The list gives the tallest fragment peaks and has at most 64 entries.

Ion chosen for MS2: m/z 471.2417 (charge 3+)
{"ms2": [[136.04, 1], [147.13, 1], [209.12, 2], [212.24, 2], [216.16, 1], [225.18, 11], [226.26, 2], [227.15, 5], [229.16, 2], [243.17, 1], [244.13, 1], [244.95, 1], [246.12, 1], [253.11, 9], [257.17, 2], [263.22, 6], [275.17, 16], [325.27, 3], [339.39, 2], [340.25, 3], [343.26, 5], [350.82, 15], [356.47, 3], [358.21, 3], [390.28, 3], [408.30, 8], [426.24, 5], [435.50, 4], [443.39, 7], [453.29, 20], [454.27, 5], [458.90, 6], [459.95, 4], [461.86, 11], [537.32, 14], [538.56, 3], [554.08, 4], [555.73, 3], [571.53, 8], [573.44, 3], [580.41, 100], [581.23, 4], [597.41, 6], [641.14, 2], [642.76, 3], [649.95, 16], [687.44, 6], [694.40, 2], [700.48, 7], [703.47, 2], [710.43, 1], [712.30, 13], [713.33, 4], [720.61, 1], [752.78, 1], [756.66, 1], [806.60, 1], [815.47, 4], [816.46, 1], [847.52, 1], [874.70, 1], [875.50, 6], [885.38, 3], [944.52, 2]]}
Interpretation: [Delta:H(2)C(2)]-ILSQEDYFDKK [0.80]
Measured neutral mass: 1410.703 Da
Interpreted peaks:
mz,ion
225.18,a2
253.11,b2
257.17,y2-H2O
275.17,y2
340.25,b3
350.82,y5++
390.28,y3
408.30,y6++
537.32,y4
571.53,y9-H2O++
580.41,y9++
597.41,b5
694.40,b6-H2O
700.48,y5
712.30,b6
713.33,b6 13C
815.47,y6
816.46,y6 13C
875.50,b7

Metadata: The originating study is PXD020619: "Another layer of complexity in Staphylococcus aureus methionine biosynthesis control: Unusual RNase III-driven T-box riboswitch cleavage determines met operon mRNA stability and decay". Species: Staphylococcus aureus subsp. aureus str. Newman. Recorded for this sample: strain: Newman; material: cells; medium: chemically defined medium without methionine; treatment: methionine addition after methionine deprivation; dose: 10 mM methionine. Cleaved with trypsin. MS2 resolution: low (0.5 m/z tolerance).